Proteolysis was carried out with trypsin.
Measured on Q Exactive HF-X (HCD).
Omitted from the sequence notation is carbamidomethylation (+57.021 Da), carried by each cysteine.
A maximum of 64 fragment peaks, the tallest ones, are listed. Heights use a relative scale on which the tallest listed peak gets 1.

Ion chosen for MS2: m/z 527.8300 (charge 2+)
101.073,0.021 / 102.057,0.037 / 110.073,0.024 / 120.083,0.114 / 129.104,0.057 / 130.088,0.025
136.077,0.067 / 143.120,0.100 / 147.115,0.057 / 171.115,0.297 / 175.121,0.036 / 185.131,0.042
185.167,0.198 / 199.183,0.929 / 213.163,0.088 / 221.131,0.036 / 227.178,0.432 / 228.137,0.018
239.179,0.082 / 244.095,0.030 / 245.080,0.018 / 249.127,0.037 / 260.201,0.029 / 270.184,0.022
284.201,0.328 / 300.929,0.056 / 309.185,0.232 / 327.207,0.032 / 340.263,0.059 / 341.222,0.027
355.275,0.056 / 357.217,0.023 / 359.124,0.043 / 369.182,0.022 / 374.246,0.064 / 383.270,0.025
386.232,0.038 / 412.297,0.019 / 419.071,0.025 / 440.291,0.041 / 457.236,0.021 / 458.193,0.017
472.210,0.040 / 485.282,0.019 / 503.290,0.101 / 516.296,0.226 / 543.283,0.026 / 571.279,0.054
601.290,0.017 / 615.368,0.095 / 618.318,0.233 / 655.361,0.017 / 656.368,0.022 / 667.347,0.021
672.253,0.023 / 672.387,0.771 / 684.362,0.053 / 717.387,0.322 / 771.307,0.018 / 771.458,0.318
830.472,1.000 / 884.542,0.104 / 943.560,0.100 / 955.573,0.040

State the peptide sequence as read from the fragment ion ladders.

In neutral form, the 2+ precursor at m/z 527.8300 has a mass of 1053.645 Da.

y series (read from the C-terminus; start 19.018, water plus a proton):
y1 175.121: +156.103 = R
y? 516.296: +341.175 = residues left unassigned
y? 615.368: +99.072 = V
y? 672.387: +57.019 = G
y? 771.458: +99.071 = V
y? 884.542: +113.084 = L/I
y? 955.573: +71.031 = A
MH+ exceeds the last y ion by 99.08, corresponding to V

With a proton (1.007) as the starting point, the b ladder from the N-terminus reads:
b2 171.115: +170.108 = a gap that fits A + V, or G + L/I (order open)
b3 284.201: +113.086 = L/I
b4 383.270: +99.069 = V
b5 440.291: +57.021 = G

Sequence with mass gaps: VALVGV<341.175>R. Any L could be I.

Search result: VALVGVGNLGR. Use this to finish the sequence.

GNLG weighs 341.170, for the gap of 341.175.
The peptide's calculated mass is 1053.629 Da.

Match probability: 0.99
Labelled peaks:
a2 143.12
b2 171.12
y1 175.12
internal-LVG 270.18
b3 284.20
internal-ALVG 341.22
a4 355.28
b4 383.27
y8(2+) 386.23
a5 412.30
b5 440.29
y5 516.30
y6 615.37
y7-NH3 655.36
y7 672.39
y8 771.46
y9 884.54
y10 955.57
Another precursor seems to contribute: IILVDENLK, charge 2, m/z 528.83; its peaks: y1 147.12, b2 227.18, y2 260.20, b3 340.26, y3 374.25, y4 503.29, y5 618.32, y6 717.39, y7 830.47, y8 943.56